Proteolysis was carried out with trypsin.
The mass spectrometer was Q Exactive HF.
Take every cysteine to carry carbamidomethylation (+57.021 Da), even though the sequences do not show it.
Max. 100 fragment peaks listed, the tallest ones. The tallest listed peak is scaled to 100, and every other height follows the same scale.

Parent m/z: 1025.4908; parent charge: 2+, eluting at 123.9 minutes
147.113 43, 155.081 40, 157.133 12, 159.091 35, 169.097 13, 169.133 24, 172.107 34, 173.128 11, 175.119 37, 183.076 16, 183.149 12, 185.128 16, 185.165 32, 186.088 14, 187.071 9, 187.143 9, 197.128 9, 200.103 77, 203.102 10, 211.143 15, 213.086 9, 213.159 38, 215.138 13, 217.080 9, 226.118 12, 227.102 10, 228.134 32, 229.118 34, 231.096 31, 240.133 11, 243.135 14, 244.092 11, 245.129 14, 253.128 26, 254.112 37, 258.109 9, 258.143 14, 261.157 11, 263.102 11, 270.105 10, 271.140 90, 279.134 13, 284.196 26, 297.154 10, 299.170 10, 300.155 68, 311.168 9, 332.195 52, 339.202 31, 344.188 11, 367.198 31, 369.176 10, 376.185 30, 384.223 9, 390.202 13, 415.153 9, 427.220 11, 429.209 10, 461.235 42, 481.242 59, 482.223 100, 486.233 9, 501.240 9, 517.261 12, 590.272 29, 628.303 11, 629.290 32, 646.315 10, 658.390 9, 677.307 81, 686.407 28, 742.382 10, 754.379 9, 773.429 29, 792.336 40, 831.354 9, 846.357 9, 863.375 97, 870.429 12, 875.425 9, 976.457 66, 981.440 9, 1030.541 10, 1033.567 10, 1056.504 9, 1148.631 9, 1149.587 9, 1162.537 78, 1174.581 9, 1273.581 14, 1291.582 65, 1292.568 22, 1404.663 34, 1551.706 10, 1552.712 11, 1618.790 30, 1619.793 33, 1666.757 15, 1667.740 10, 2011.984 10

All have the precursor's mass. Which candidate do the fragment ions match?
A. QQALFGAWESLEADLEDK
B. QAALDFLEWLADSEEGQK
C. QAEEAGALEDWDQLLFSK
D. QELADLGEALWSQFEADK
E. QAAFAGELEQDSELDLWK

It's B: QAALDFLEWLADSEEGQK. b and y ions matched to peaks: 1 for A, 16 for B, 2 for C, 2 for D and 3 for E.

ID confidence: high, 99%
Fragment assignments:
y1+ 147.113
AL-CO internal 157.133
imm. W 159.091
a2+ 172.107
b2-NH3+ 183.076
AL internal 185.128
GQ internal 186.088
AD internal 187.071
b2+ 200.103
LE-CO internal 215.138
SE internal 217.080
LD internal 229.118
LE internal 243.135
b3-H2O+ 253.128
b3-NH3+ 254.112
y2-NH3+ 258.143
FL internal 261.157
DF internal 263.102
b3+ 271.140
ALD internal 300.155
y3+ 332.195
b4-NH3+ 367.198
LDF internal 376.185
b4+ 384.223
FLE internal 390.202
y4+ 461.235
b5-H2O+ 481.242
b5-NH3+ 482.223
WLAD internal 486.233
y5+ 590.272
b6-H2O+ 628.303
b6-NH3+ 629.290
b6+ 646.315
y6+ 677.307
b7-NH3+ 742.382
y7+ 792.336
y8+ 863.375
b8-H2O+ 870.429
y9+ 976.457
b9-H2O+ 1056.504
y10+ 1162.537
y11-H2O+ 1273.581
y11+ 1291.582
y12+ 1404.663
y14+ 1666.757